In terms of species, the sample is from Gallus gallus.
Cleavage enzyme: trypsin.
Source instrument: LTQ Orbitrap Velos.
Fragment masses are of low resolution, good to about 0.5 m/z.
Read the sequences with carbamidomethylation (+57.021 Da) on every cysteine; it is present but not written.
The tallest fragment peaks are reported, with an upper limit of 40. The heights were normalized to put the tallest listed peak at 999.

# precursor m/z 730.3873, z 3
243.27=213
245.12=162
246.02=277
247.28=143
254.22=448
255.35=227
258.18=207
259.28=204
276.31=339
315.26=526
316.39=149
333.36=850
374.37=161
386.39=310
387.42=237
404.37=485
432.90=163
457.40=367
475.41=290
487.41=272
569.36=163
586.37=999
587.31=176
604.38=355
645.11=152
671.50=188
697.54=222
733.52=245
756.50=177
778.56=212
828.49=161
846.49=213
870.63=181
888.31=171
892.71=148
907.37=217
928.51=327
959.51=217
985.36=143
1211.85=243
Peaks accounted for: [(333.36, "y3"), (315.26, "y3-H2O"), (404.37, "y4"), (457.40, "y5-H2O"), (604.38, "y6"), (276.31, "y2"), (928.51, "b17(2+)"), (386.39, "y4-H2O"), (475.41, "y5"), (733.52, "y7"), (1211.85, "b11"), (959.51, "y9-H2O"), (846.49, "y8"), (569.36, "b5-H2O"), (828.49, "y8-H2O")]
Assignment: VLN[Deamidated]MKPTEILAMIEEAAGTR at M+1 (fair, 65%); else VLNMKPTEILAMIEEAAGTR at M+2 (speculative, 25%)
Either deamidation, or the instrument picked a heavier isotope.
Species: Gallus gallus
Measured neutral mass: 2188.140 Da (M+1 peak)